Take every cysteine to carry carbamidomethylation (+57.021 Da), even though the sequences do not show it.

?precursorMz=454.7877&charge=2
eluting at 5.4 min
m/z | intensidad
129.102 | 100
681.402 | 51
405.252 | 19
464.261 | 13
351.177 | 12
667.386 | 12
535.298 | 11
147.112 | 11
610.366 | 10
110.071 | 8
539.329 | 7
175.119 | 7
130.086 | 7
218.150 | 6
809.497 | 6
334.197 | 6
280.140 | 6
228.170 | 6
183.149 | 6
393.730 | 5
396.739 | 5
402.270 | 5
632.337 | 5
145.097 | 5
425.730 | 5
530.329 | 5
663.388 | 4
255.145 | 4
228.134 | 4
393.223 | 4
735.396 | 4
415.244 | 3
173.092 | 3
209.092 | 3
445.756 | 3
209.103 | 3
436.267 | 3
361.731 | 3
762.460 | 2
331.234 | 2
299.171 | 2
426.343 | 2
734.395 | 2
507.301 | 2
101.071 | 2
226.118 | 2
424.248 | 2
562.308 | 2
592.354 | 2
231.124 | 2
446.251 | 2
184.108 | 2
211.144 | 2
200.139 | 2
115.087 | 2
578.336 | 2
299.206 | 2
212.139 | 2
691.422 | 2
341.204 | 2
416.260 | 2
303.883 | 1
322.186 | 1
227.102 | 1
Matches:
  VKAAHALAK - 99%
PTMs: none | Formula: C41H73N13O10 | Mass error: +0.6 ppm | Explained intensity: 66% | Cleavages seen: 8 of 8 | From protein: Protein unc-45 homolog B (UNC45B, Q8IWX7) | Protein positions: 692-700 | Organism: Homo sapiens | Measured neutral mass: 907.561 Da | Order not fixed by the main ion series: none
Peaks accounted for: 110.071 = H immonium, 129.102 = y_1-H2O, 130.086 = y_1-NH3, 147.112 = y_1, 200.139 = y_2-H2O, 211.144 = b_2-NH3, 218.150 = y_2, 228.170 = b_2, 280.140 = int AAH, 299.206 = b_3, 322.186 = int HAL, 331.234 = y_3, 341.204 = y_7++, 351.177 = int AAHA, 393.223 = int AHAL, 396.739 = y_8-NH3++, 402.270 = y_4, 405.252 = y_8++, 507.301 = b_5, 539.329 = y_5, 578.336 = b_6, 610.366 = y_6, 681.402 = y_7, 691.422 = b_7, 762.460 = b_8, 809.497 = y_8

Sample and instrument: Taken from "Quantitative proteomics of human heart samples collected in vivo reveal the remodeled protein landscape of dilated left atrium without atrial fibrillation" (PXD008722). The material is from Homo sapiens. Sample conditions: material: right atrium biopsy; clinical group: mitral valve regurgitation; fraction: 3. Digestion protease: trypsin. Precursors were fragmented using HCD; instrument: Q Exactive.